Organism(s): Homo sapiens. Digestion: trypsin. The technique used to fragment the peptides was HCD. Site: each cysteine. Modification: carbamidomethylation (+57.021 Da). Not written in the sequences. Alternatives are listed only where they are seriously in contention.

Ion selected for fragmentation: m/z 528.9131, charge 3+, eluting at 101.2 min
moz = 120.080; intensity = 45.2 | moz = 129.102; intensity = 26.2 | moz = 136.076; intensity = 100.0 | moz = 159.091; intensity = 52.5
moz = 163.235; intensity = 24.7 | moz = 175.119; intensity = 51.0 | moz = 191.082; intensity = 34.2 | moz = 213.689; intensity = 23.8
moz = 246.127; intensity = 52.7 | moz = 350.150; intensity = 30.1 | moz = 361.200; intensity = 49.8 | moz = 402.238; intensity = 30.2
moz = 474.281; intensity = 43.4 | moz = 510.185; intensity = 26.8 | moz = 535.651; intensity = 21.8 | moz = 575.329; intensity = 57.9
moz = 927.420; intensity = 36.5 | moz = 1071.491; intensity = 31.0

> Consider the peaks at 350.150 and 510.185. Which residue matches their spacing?
gap=160.035; residue=cysteine (C) with carbamidomethylation; residue mass=160.031

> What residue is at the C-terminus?
Arginine, symbol R.

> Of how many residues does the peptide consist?
12 amino acid residues.

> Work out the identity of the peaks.
y1 175.119
y2 361.200
y3 474.281
y4 575.329
b2 350.150
b3 510.185
imm(Y) 136.076
imm(W) 159.091

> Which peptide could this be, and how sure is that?
YWCLTNGDTLWR 99%